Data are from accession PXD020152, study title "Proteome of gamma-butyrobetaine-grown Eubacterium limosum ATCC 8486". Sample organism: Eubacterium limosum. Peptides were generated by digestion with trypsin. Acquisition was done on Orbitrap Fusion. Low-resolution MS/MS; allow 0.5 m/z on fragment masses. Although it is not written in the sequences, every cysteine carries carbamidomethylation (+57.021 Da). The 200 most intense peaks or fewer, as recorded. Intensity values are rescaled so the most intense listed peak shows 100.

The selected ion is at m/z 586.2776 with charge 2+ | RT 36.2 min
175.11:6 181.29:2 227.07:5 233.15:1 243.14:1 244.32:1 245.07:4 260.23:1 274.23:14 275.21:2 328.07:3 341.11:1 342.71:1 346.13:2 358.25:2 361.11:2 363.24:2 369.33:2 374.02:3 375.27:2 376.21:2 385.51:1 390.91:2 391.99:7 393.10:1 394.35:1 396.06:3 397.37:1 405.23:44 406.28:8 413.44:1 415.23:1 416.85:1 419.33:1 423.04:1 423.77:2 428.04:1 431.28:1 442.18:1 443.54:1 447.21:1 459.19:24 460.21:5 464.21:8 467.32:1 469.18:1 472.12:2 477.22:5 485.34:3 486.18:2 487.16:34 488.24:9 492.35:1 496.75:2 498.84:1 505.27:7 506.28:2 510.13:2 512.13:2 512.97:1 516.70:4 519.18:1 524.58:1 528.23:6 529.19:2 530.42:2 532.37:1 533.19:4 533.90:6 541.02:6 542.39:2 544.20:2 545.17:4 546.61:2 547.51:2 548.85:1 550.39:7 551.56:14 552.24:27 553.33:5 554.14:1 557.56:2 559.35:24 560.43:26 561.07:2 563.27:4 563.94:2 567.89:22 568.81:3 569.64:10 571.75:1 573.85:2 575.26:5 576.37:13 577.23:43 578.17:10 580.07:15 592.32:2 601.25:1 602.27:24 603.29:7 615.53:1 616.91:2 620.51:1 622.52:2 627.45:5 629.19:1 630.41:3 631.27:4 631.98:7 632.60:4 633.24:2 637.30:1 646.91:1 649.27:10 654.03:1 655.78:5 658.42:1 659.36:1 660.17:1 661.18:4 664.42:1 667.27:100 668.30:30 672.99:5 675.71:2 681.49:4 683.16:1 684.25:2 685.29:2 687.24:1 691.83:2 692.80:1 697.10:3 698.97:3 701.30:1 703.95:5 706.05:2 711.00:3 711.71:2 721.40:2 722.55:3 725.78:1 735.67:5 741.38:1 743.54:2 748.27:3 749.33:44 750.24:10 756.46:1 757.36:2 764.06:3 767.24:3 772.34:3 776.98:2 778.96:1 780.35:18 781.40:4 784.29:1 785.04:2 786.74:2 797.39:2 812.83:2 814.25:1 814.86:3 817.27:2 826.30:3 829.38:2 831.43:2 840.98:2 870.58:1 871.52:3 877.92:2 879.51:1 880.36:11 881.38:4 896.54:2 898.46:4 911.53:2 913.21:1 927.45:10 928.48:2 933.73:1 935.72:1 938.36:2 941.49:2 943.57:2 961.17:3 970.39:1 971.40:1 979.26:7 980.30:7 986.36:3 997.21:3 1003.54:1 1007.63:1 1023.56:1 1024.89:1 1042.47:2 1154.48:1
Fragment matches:
  667.27 y5
  405.23 y3
  749.33 b6-H2O
  577.23 p-H2O^2+
  487.16 b4-H2O
  668.30 y5 isotope
  552.24 y4
  602.27 b5-H2O
  780.35 y6
  274.23 y2
  880.36 b7-H2O
  927.45 y7
  750.24 b6-H2O isotope
  649.27 y5-H2O
  488.24 b4-H2O isotope
  406.28 y3 isotope
  603.29 b5-H2O isotope
  505.27 b4
  175.11 y1
  553.33 y4 isotope
  227.07 b2-H2O
  477.22 a4
  781.40 y6 isotope
  881.38 b7-H2O isotope
  245.07 b2
  898.46 b7
  767.24 b6
  374.02 b3-H2O
  506.28 b4 isotope
  928.48 y7 isotope
Rank 1: EDFIDFMVR
ID confidence: 99%
Mods: none; Share of listed intensity explained: 49%; Bonds covered: 7 of 8; From protein: Orotate phosphoribosyltransferase (pyrE, A0AAC9QVD9); Protein positions: 5-13; Measured neutral mass: 1170.541 Da